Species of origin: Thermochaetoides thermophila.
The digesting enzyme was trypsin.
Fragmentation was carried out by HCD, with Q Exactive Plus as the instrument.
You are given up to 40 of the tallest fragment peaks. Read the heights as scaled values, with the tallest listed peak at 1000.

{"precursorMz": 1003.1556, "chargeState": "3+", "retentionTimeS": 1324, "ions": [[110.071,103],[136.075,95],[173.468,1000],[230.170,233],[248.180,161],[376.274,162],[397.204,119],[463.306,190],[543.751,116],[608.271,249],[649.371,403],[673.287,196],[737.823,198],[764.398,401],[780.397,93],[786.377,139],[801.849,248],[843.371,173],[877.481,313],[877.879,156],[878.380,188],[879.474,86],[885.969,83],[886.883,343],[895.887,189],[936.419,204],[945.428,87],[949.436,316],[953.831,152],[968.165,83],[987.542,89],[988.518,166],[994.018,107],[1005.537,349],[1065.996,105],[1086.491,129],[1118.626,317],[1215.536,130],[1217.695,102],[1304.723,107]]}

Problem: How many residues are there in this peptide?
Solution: 24 amino acid residues.

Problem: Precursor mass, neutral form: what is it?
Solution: Neutral mass = 3 × (m/z − 1.00728) = 3006.445 Da.

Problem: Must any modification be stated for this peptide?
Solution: Yes, namely a TMT 6/10/11-plex tag on K24.

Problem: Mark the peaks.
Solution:
y1 +K[+229.1629] 376.27
y2 +S 463.31
y4 +GE 649.37
y5 +D 764.40
y6 +L 877.48
y7 +Q 1005.54
y8 +I 1118.63
y9 +V 1217.70
y10 +S 1304.72
b6 673.29
b7 +L 786.38
b8 +Y 949.44
b9 +H 1086.49
b9++ 543.75
b10 +E 1215.54
b10++ 608.27
b12++ +MQ 737.82
b13++ +Q 801.85
b15++ +TS 895.89
b16++ +V 945.43
b18++ +IQ 1066.00
y7-H2O 987.54
y7-NH3 988.52
b14-H2O++ 843.37
b15-H2O++ 886.88
b16-H2O++ 936.42
imm. H 110.07
imm. Y 136.08
cleaved tag 230.17

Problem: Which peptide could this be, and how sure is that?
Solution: TREGNDLYHEMQQTSVIQLDGESK[+229.1629]
Assignment confidence: almost certain

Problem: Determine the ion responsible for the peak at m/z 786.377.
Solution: Identity of m/z 786.377: b7 - the first 7 residues (TREGNDL), charge 1+.

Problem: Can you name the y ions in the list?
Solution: y1, y2, y4, y5, y6, y7, y8, y9 and y10.

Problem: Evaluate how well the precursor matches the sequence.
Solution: The m/z calculates to 1003.1591, so the error is -3.5 ppm.

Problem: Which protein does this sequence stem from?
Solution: ATP synthase subunit beta (CTHT_0006240, G0RYC9, Chaetomium thermophilum), residues 233 to 256.